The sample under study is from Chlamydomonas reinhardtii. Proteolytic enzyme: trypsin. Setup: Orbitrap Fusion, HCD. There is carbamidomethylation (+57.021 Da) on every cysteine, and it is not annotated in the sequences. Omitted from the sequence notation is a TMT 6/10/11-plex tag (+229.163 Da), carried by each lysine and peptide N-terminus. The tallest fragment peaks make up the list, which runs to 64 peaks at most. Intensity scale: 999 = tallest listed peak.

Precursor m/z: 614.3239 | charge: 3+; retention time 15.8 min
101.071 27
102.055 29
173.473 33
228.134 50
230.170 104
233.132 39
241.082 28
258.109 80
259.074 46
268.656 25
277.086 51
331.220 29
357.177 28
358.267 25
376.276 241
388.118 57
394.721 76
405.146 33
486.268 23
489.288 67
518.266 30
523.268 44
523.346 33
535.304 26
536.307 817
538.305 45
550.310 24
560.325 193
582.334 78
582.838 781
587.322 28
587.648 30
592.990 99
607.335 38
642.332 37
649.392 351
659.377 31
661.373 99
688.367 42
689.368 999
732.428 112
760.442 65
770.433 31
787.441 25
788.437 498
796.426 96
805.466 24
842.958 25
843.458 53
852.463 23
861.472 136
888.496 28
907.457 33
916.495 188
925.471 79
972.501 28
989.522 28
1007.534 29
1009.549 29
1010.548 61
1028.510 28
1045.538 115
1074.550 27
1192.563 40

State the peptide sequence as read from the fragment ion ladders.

Given a precursor m/z of 614.3239 and a charge of 3+, the neutral mass equals 1839.950 Da.

We read the y series from the C-terminus, starting from water plus a proton (19.018):
y1 376.276: +357.258 = K(+229.16)
y2 536.307: +160.031 = C(+57.02)
y3 649.392: +113.085 = L/I
y4 796.426: +147.034 = M(+15.99)
y5 925.471: +129.045 = E
MH+ exceeds the last y ion by 915.49, corresponding to a gap, not read here

b series, read from the N-terminus, starting from a proton (1.007):
b1 331.220: +330.213 = T with the terminal +229.16
b3 489.288: +158.068 = a gap consistent with A + S, or G + T
b4 560.325: +71.037 = A
b5 689.368: +129.043 = E
b6 788.437: +99.069 = V
b7 916.495: +128.058 = Q
b8 1045.538: +129.043 = E
b9 1192.563: +147.025 = M(+15.99)
Step from the last b ion to MH+ less water: 630.38 = a gap, not read here

Partial sequence: T<gap 158.068>AEVQEM(ox)LCK. Mass does not tell L from I, so L stands for either.

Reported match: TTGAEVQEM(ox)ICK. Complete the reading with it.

- TG: calculated 158.069, observed 158.068
Its calculated mass is 1839.948 Da, and the precursor gives 1839.950.

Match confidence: firm
Ions assigned: 101.071 imm. Q, 102.055 imm. E, 228.134 VQ internal, 230.170 cleaved tag, 258.109 QE internal, 259.074 EM(ox)-18 internal, 268.656 y2^2, 277.086 EM(ox) internal, 331.220 b1, 357.177 EVQ internal, 358.267 y1-18, 376.276 y1, 405.146 QEM(ox) internal, 489.288 b3, 518.266 y6-18^2, 536.307 y2, 560.325 b4, 592.990 p-64^3, 649.392 y3, 661.373 a5, 689.368 b5, 732.428 y4-64, 760.442 a6, 770.433 b6-18, 788.437 b6, 796.426 y4, 861.472 y5-64, 888.496 a7, 907.457 y5-18, 916.495 b7, 925.471 y5, 1028.510 b8-17, 1045.538 b8, 1192.563 b9